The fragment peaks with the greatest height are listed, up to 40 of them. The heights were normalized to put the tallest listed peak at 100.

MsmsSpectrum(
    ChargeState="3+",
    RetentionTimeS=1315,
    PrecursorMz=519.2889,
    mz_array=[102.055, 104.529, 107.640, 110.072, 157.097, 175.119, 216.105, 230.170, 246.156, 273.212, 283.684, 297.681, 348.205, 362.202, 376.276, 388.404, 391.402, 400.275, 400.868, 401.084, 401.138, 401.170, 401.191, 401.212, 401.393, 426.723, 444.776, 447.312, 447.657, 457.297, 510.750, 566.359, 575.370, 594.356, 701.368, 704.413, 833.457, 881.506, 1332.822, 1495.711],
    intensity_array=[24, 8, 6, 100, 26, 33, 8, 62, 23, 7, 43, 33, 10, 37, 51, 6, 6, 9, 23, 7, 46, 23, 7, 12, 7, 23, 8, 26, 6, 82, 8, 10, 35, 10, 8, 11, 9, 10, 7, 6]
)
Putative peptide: [TMT6plex]-GIGHEEEGAAK[TMT6plex]
Chance of being right: 0.99
Molecular formula: C61[13C]8H112N16[15N]2O22
Calculated mass: 1554.8408 Da
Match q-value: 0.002
From protein: Interferon-gamma-inducible GTPase Ifgga1 protein (RGD1309362, Q4V797)
Location: 90-100
Taxon: Rattus norvegicus
Measured neutral mass: 1554.845 Da
Order not fixed by the main ion series: G1-I2, G8-A9
Interpreted peaks: 110.072 Imm-H; 457.297 b3; 230.170 intact tag; 376.276 y1; 362.202 b5++; 575.370 y4; 297.681 b4++; 447.312 y2; 102.055 Imm-E; 426.723 b6++; 704.413 y5; 566.359 a4; 594.356 b4; 833.457 y6; 400.275 b2; 510.750 b8-H2O++

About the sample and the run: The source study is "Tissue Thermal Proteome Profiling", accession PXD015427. The sample is from Rattus norvegicus. Heated tissue or blood lysates processed with modified SP3, trypsin digestion, TMT10 labelling; shotgun LC-MS/MS on Q Exactive and Orbitrap Fusion Lumos. Proteins were cut into peptides with trypsin. Fragmentation used: HCD.